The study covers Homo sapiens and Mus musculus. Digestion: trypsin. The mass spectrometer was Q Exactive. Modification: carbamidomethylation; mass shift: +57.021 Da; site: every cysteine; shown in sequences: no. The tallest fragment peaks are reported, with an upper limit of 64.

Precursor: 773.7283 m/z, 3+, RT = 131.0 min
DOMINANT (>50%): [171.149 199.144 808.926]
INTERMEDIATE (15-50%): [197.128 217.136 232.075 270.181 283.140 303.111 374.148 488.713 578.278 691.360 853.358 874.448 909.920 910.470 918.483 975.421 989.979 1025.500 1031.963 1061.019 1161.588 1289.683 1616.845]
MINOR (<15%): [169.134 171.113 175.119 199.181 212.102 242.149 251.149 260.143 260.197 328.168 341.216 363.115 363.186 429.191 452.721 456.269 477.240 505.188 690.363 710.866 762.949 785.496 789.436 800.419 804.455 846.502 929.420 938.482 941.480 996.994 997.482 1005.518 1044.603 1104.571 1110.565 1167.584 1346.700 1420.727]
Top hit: VVAACAMPVMKGWNILTNSEK
Match confidence: secure
Calculated mass: 2318.1585 Da
Share of listed intensity explained: 64%
Bonds covered: 13 of 20
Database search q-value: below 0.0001
Order not fixed by the main ion series: C5-A6, P8-V9, N14-I15, T17-N18, S19-K21
Peak identities: int. PV-CO 169.134; int. VA 171.113; a2+ 171.149; int. PV 197.128; b2+ 199.144; int. AC 232.075; int. VAA 242.149; int. MK 260.143; b3+ 270.181; int. AAC 303.111; int. MPV 328.168; b4+ 341.216; int. CAM 363.115; y3+ 363.186; int. AACA 374.148; y5+ 578.278; y6+ 691.360; y12++ 710.866; y14-NH3++ 800.419; y14++ 808.926; y15++ 874.448; y8+ 918.483; y17++ 989.979; y18++ 1025.500; y19++ 1061.019; y9+ 1104.571; y10+ 1161.588; y11+ 1289.683; y12+ 1420.727; y14+ 1616.845